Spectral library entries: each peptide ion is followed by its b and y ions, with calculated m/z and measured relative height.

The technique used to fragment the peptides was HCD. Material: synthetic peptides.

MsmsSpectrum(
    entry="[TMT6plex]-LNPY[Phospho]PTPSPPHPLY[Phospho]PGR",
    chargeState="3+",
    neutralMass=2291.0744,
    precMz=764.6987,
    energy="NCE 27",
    peaks={557.266: (1000, "y9(2+)"), 649.308: (370, "y11(2+)"), 755.868: (290, "b11(2+)"), 457.297: (250, "b2"), 782.360: (250, "y6"), 995.480: (180, "b6"), 1179.565: (150, "b8"), 748.358: (110, "y13(2+)"), 797.380: (110, "b4"), 329.193: (100, "y3"), 918.400: (90, "y15(2+)"), 460.213: (80, "y7(2+)"), 1016.471: (80, "y8"), 982.452: (60, "b14(2+)"), 175.119: (40, "y1"), 343.254: (40, "b1"), 919.419: (40, "y7"), 1059.489: (40, "b16(2+)"), 391.683: (30, "y6(2+)"), 1113.524: (30, "y9")}
)

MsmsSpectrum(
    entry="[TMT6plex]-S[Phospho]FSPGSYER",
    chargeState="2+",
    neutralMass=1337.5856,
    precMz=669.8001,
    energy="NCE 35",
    peaks={175.119: (1000, "y1"), 708.331: (570, "y6"), 397.169: (270, "b1"), 942.432: (240, "y8"), 795.363: (190, "y7"), 631.269: (100, "b3"), 467.225: (70, "y3"), 611.278: (70, "y5"), 304.162: (60, "y2"), 554.257: (50, "y4"), 354.669: (40, "y6(2+)"), 785.343: (40, "b5"), 872.375: (30, "b6"), 1164.481: (30, "b8"), 398.185: (20, "y7(2+)"), 544.237: (20, "b2"), 1035.439: (20, "b7"), 728.322: (10, "b4")}
)

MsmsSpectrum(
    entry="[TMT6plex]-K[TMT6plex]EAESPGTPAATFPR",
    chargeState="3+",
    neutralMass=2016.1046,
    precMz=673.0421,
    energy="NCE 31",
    peaks={458.779: (1000, "b4(2+)"), 502.295: (1000, "b5(2+)"), 629.856: (857, "b8(2+)"), 759.415: (714, "y7"), 358.739: (428, "b2(2+)"), 1014.537: (428, "y10"), 380.211: (286, "y7(2+)"), 394.258: (286, "b3(2+)"), 579.332: (286, "b7(2+)"), 272.172: (143, "y2"), 713.901: (143, "b10(2+)"), 749.419: (143, "b11(2+)"), 917.484: (143, "y9"), 1003.582: (143, "b5"), 1101.569: (143, "y11")}
)

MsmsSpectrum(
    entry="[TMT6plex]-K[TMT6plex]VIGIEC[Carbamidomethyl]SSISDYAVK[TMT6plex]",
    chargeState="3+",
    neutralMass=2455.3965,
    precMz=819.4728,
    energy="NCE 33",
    peaks={911.504: (1000, "y6"), 376.276: (880, "y1"), 716.915: (860, "b9(2+)"), 874.487: (630, "b12(2+)"), 709.445: (620, "y4"), 475.344: (590, "y2"), 549.868: (570, "b6(2+)"), 546.381: (550, "y3"), 673.399: (550, "b8(2+)"), 629.883: (490, "b7(2+)"), 824.472: (390, "y5"), 428.805: (330, "b4(2+)"), 485.347: (320, "b5(2+)"), 400.294: (240, "b3(2+)"), 773.457: (220, "b10(2+)"), 343.752: (210, "b2(2+)"), 1024.588: (210, "y7"), 1098.729: (200, "b6"), 816.973: (180, "b11(2+)"), 856.602: (160, "b4"), 587.428: (140, "b1"), 956.018: (140, "b13(2+)"), 1111.620: (140, "y8"), 1198.652: (140, "y9"), 799.581: (130, "b3"), 991.537: (130, "b14(2+)"), 969.686: (110, "b5"), 294.218: (70, "b1(2+)"), 686.497: (70, "b2"), 1432.823: (70, "b9"), 1358.682: (60, "y10"), 1487.725: (40, "y11"), 1041.071: (30, "b15(2+)"), 1345.791: (30, "b8")}
)

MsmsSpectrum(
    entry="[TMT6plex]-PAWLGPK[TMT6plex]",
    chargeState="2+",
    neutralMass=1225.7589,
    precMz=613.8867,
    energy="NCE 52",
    peaks={398.260: (1000, "b2"), 376.276: (350, "y1"), 473.328: (310, "y2"), 530.350: (280, "y3"), 584.339: (230, "b3"), 327.223: (90, "b1"), 643.434: (80, "y4"), 697.423: (30, "b4"), 754.445: (10, "b5")}
)

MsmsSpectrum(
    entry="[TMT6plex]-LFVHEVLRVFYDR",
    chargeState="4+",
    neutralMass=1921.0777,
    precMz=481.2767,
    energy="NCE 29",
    peaks={598.825: (1000, "y9(2+)"), 589.391: (630, "b3"), 490.323: (520, "b2"), 445.239: (430, "y10(3+)"), 534.303: (380, "y8(2+)"), 667.354: (370, "y10(2+)"), 175.119: (210, "y1"), 363.729: (200, "b4(2+)"), 343.254: (150, "b1"), 428.250: (140, "b5(2+)"), 484.769: (80, "y7(2+)"), 477.784: (70, "b6(2+)"), 583.329: (70, "b12(3+)"), 453.209: (60, "y3"), 600.278: (50, "y4"), 699.346: (50, "y5"), 408.587: (40, "b8(3+)"), 790.423: (40, "y12(2+)"), 290.146: (20, "y2"), 490.633: (20, "b10(3+)"), 716.888: (20, "y11(2+)"), 726.450: (20, "b4"), 735.445: (10, "b10(2+)")}
)

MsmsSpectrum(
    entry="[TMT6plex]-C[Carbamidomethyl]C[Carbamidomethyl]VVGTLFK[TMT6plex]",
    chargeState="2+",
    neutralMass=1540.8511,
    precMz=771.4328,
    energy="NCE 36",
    peaks={376.276: (1000, "y1"), 794.497: (590, "y5"), 649.300: (500, "b3"), 748.368: (430, "b4"), 550.232: (410, "b2"), 893.566: (390, "y6"), 523.344: (370, "y2"), 390.201: (250, "b1"), 906.438: (220, "b6"), 1019.522: (190, "b7"), 1152.665: (170, "y8"), 636.428: (150, "y3"), 992.634: (120, "y7"), 805.390: (110, "b5"), 1166.590: (110, "b8"), 737.476: (50, "y4")}
)

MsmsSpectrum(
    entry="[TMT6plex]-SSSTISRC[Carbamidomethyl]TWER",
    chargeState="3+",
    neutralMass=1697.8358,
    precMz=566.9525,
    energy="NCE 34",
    peaks={175.119: (1000, "y1"), 592.314: (794, "b4"), 751.319: (382, "y5"), 491.266: (338, "b3"), 762.869: (309, "b11(2+)"), 605.308: (177, "b9(2+)"), 705.398: (162, "b5"), 404.234: (147, "b2"), 490.241: (147, "y3"), 698.348: (147, "b10(2+)"), 474.769: (103, "b7(2+)"), 691.828: (103, "y11(2+)"), 304.162: (88, "y2"), 317.202: (88, "b1"), 554.785: (74, "b8(2+)"), 648.312: (59, "y10(2+)"), 554.272: (44, "y8(2+)"), 604.796: (44, "y9(2+)"), 454.214: (29, "y6(2+)"), 497.730: (29, "y7(2+)")}
)

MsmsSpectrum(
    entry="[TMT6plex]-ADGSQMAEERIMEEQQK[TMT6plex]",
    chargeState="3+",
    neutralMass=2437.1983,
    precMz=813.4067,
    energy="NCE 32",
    peaks={376.276: (1000, "y1"), 416.234: (788, "b2"), 688.346: (697, "b5"), 890.424: (455, "b7"), 819.387: (394, "b6"), 301.207: (364, "b1"), 710.377: (273, "y9(2+)"), 1019.467: (273, "b8"), 1134.603: (273, "y7"), 504.334: (242, "y2"), 761.435: (242, "y4"), 1021.519: (242, "y6"), 560.288: (182, "b4"), 632.393: (182, "y3"), 645.856: (182, "y8(2+)"), 1011.993: (182, "y15(2+)"), 473.256: (121, "b3"), 652.809: (121, "b10(2+)"), 839.392: (121, "b13(2+)"), 1148.509: (121, "b9"), 967.943: (61, "b15(2+)"), 1031.972: (61, "b16(2+)"), 1069.506: (61, "y16(2+)")}
)

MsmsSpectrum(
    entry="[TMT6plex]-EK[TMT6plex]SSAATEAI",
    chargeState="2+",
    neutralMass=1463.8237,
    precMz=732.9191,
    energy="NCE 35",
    peaks={631.853: (1000, "b8(2+)"), 667.372: (570, "b9(2+)"), 567.332: (350, "b7(2+)"), 516.808: (260, "b6(2+)"), 481.290: (140, "b5(2+)"), 203.139: (50, "y2"), 132.102: (40, "y1"), 1032.609: (40, "b6"), 359.213: (30, "b1"), 961.572: (30, "b5"), 716.471: (20, "b2"), 890.535: (20, "b4"), 1106.625: (20, "y9"), 1133.657: (20, "b7"), 1262.699: (20, "b8")}
)

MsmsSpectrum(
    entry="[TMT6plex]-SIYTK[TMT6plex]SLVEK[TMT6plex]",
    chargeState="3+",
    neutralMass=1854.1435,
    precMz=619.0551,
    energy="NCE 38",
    peaks={604.387: (1000, "y3"), 376.276: (790, "y1"), 505.318: (680, "y2"), 317.202: (660, "b1"), 804.503: (660, "y5"), 626.389: (620, "b7(2+)"), 713.440: (620, "y8(2+)"), 569.847: (490, "b6(2+)"), 675.924: (480, "b8(2+)"), 740.445: (470, "b9(2+)"), 769.982: (400, "y9(2+)"), 631.908: (370, "y7(2+)"), 430.286: (360, "b2"), 717.471: (340, "y4"), 593.350: (310, "b3"), 526.331: (290, "b5(2+)"), 581.384: (200, "y6(2+)"), 694.397: (100, "b4"), 1051.655: (100, "b5")}
)

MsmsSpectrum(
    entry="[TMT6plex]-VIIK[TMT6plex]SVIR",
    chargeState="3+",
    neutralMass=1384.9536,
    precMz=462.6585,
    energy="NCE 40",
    peaks={175.119: (1000, "y1"), 500.352: (690, "b5(2+)"), 456.836: (520, "b4(2+)"), 442.323: (380, "b2"), 329.239: (340, "b1"), 549.886: (240, "b6(2+)"), 529.368: (220, "y7(2+)"), 474.303: (130, "y4"), 1057.729: (130, "y7"), 555.407: (110, "b3"), 944.645: (80, "y6"), 288.203: (70, "y2"), 416.284: (60, "y5(2+)"), 472.826: (50, "y6(2+)"), 387.271: (40, "y3"), 831.561: (40, "y5")}
)